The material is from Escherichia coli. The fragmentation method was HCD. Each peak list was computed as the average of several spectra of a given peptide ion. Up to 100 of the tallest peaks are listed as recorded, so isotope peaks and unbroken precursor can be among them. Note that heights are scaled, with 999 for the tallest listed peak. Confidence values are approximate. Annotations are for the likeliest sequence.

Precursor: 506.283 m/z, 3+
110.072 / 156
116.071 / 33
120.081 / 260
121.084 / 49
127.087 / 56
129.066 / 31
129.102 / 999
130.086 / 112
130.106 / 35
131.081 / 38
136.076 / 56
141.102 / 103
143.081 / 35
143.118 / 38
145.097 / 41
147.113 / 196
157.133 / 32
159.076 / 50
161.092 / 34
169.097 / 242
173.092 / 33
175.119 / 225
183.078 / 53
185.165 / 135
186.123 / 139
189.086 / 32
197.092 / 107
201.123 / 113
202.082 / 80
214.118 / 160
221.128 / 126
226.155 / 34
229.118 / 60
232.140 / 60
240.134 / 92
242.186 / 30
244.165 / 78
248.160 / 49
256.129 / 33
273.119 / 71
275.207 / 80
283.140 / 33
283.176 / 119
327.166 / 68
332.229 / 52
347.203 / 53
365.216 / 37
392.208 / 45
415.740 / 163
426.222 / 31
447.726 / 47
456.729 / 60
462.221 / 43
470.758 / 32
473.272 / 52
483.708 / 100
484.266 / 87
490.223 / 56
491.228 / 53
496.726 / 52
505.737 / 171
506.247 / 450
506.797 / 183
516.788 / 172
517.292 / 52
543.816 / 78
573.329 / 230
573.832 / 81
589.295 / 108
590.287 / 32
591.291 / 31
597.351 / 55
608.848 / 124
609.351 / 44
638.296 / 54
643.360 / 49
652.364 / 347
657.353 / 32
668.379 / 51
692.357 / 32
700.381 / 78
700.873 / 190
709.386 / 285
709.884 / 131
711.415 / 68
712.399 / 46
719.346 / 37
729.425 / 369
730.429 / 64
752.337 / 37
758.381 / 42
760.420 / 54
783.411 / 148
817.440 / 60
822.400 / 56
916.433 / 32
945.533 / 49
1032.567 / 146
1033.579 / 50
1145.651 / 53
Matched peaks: y1 = 147.113, y2 = 332.229, y6 = 817.440, y7 = 945.533, y7 2+ = 473.272, y8 = 1032.567, y8 2+ = 516.788, y9 = 1145.651, y9 2+ = 573.329, y10 2+ = 608.848, y11 2+ = 652.364, y12 2+ = 709.386, b2 = 214.118, y1-H2O = 129.102, y1-NH3 = 130.086, y11-H2O 2+ = 643.360, y12-NH3 2+ = 700.873, b2-NH3 = 197.092, b3-H2O = 283.140, a2 = 186.123, internal-NSA = 273.119, y1-H2O isotope = 130.106, y8 2+ isotope = 517.292, y9 2+ isotope = 573.832, y10 2+ isotope = 609.351, y12 2+ isotope = 709.884, y8 isotope = 1033.579
Shortlist:
1. VNSALSKDEQIK(cam)K: 0.30
2. VNSALSK(cam)DEQIKK: 0.30
3. VNSALSKDE(cam)QIKK: 0.20
4. VNSALSKD(cam)EQIKK: 0.15
Same sequence; the site is what is uncertain.
From protein: Outer membrane lipoprotein DolP (dolP, P64596)
Taxon: Escherichia coli